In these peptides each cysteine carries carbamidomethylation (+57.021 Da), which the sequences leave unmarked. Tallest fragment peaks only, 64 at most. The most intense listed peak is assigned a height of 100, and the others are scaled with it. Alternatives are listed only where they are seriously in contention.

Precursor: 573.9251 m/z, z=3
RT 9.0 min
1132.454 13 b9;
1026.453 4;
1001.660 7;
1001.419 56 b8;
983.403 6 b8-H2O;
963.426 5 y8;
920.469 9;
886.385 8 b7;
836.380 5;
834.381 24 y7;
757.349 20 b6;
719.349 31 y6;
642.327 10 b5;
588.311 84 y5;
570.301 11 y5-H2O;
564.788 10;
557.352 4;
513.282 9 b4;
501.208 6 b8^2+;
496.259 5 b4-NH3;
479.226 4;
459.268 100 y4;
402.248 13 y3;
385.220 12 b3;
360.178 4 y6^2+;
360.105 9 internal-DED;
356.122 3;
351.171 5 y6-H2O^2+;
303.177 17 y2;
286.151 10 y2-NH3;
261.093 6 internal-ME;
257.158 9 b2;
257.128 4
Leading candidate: KQQQEDEDMEGVQR
Confidence: near certain, 99%
Modified residues: none
Precursor error: +0.3 ppm
Bond coverage: 11 of 13
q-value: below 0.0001
Protein: Uncharacterized protein (MXAN_1099, Q1DDB4)
Protein positions: 87-100
Taxon: Myxococcus xanthus
Observed mass: 1718.753 Da
Order taken from the database: K1-Q2, Q13-R14

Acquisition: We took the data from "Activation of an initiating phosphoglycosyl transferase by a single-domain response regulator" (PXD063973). Organism of origin: Myxococcus xanthus DK 1622. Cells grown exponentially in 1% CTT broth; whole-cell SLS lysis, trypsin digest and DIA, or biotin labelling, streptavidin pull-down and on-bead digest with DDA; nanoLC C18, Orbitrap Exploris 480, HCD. Recorded for this sample: strain: DK1622 background; material: cells. Protease for the digest: trypsin. Fragmentation: HCD; instrument: Orbitrap Exploris 480.